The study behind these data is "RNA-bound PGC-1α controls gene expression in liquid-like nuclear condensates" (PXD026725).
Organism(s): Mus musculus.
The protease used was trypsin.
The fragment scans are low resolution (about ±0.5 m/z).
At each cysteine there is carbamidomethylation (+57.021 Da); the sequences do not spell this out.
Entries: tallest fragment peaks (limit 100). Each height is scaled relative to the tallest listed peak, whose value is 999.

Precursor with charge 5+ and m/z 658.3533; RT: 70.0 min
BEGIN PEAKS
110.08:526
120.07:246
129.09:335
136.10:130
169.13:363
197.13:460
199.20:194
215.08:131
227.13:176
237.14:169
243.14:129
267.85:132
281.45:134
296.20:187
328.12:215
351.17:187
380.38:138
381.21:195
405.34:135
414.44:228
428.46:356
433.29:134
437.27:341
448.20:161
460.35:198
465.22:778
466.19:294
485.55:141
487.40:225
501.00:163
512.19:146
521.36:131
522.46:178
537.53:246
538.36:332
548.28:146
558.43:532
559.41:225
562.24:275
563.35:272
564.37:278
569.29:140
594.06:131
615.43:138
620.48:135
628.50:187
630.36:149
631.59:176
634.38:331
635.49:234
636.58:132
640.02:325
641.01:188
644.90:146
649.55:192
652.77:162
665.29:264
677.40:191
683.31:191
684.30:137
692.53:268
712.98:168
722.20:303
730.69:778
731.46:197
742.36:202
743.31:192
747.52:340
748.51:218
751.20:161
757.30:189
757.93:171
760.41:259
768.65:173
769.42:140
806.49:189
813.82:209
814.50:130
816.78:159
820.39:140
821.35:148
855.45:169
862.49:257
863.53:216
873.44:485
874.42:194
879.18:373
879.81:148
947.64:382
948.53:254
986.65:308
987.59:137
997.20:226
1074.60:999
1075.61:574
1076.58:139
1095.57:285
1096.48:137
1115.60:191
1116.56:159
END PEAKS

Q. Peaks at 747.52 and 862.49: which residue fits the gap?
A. The spacing comes out at 114.97. That corresponds to aspartate (D), residue mass 115.03.

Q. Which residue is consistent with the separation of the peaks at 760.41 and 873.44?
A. The interval measures 113.03 and matches leucine or isoleucine (L/I), residue mass 113.08.

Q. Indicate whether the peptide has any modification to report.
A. No reportable modification.

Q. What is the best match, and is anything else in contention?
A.
1) AAHANPPTLLLPVVHMLEGHDPDDLAFLRK (confident)

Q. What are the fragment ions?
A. 110.08 (imm. H) | 120.07 (imm. F) | 129.09 (y1-H2O) | 351.17 (b4) | 437.27 (b9^2+ or a5) | 448.20 (b5-NH3) | 465.22 (b5) | 466.19 (b5 M+1) | 562.24 (b6) | 563.35 (y4) | 634.38 (y5) | 730.69 (y19^3+) | 742.36 (b8-H2O) | 747.52 (y6) | 760.41 (b8) | 855.45 (b9-H2O) | 862.49 (y7) | 873.44 (b9) | 874.42 (b9 M+1) | 879.18 (y15^2+) | 947.64 (y16^2+) | 986.65 (b10) | 987.59 (b10 M+1) | 997.20 (y17^2+) | 1074.60 (y9) | 1075.61 (y9 M+1)

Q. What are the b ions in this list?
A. b4, b5, b6, b8, b9 and b10.

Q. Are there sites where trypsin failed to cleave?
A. Missed after R29; count 1.